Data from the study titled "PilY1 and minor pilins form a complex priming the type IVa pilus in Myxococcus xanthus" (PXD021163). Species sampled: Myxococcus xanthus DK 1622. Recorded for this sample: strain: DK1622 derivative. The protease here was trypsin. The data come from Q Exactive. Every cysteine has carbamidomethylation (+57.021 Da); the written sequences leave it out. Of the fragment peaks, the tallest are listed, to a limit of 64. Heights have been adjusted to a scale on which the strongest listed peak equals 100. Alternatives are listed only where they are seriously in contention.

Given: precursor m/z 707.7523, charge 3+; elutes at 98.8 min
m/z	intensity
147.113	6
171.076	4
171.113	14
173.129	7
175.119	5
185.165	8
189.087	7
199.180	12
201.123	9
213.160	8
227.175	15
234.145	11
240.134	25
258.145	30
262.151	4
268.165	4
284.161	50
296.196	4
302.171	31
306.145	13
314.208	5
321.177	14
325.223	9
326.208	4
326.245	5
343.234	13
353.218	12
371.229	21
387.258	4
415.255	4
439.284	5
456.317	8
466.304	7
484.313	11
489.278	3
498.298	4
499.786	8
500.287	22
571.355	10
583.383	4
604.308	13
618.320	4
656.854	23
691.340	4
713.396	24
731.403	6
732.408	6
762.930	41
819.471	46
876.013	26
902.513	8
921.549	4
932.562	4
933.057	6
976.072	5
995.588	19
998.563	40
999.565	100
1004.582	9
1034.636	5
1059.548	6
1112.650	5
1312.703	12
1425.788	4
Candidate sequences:
1. IGSLLLVLPRPGTISPWSSK, probability 99%
Chemical formula: C99H165N25O26 | Calculated monoisotopic mass: 2120.2358 Da | Error: -0.3 ppm | Matched intensity: 54% | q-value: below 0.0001 | Protein's organism: Myxococcus xanthus | Measured neutral mass: 2120.235 Da
Matched peaks:
y1 147.11
y2 234.15
y3 321.18
y5 604.31
y6 691.34
y10 1059.55
y12 1312.70
y12^2 656.85
y13 1425.79
y13^2 713.40
y14^2 762.93
y15^2 819.47
y16^2 876.01
y17^2 932.56
y18^2 976.07
y19^2 1004.58
b2 171.11
b3 258.15
b4 371.23
b5 484.31
b3-H2O 240.13
b4-H2O 353.22
b5-H2O 466.30
a4 343.23
a5 456.32
int. SL-CO 173.13
int. LV-CO 185.17
int. LL-CO 199.18
int. SL 201.12
int. LV 213.16
int. LL 227.18
int. SLL-H2O 296.20
int. SLL 314.21
int. LLV 326.25
y17^2 isotope 933.06
Probably co-isolated: TSLLPGLLENLSR/2 at m/z 706.91, with y1 175.12, b2 189.09, y2 262.15, b3 302.17, b4 415.26, y4 489.28, y5 618.32, y6 731.40, y9 998.56